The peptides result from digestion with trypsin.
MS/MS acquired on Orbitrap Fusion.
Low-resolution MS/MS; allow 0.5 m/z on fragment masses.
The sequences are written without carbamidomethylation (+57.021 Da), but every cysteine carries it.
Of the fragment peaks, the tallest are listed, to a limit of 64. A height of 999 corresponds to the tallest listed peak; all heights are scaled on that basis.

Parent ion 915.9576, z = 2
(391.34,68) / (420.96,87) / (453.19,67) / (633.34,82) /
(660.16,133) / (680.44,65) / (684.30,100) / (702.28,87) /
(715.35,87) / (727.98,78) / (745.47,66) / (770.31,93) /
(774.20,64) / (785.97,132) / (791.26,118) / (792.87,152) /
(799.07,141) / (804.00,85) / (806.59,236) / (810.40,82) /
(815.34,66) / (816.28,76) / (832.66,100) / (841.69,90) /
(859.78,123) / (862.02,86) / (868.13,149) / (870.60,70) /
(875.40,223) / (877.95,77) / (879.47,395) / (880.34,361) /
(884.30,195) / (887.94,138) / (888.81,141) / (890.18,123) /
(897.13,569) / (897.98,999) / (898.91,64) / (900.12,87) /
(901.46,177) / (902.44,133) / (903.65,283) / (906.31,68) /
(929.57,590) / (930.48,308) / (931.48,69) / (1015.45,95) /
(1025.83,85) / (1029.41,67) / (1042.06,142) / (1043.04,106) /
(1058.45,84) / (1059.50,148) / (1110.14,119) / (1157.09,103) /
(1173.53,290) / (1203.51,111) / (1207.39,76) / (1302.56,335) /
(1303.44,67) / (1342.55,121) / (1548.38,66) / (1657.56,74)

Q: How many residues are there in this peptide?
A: 17 amino acid residues.

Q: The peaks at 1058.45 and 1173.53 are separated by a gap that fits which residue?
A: Observed difference: 115.08. Matching residue: aspartate (D). Residue mass: 115.03.

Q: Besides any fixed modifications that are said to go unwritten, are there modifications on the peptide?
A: The answer is no.

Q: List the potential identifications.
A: {"LSSQLEDEPSLVDTAAR": "99%"}

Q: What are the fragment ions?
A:
m/z 815.34: y8-NH3
m/z 816.28: y15²⁺
m/z 832.66: y8
m/z 859.78: y16²⁺
m/z 884.30: b8-H2O
m/z 929.57: y9
m/z 930.48: y9 isotope
m/z 1058.45: y10
m/z 1173.53: y11
m/z 1302.56: y12
m/z 1303.44: y12 isotope

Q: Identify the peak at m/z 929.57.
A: Peak at m/z 929.57, assigned y9: the last 9 residues (PSLVDTAAR), charge 1+.

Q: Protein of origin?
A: Ubiquitin-like domain-containing protein (KP509_07G089300, A0A8T2UD14), residues 330 to 346.

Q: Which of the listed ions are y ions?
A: y8, y9, y10, y11, y12, y15 and y16.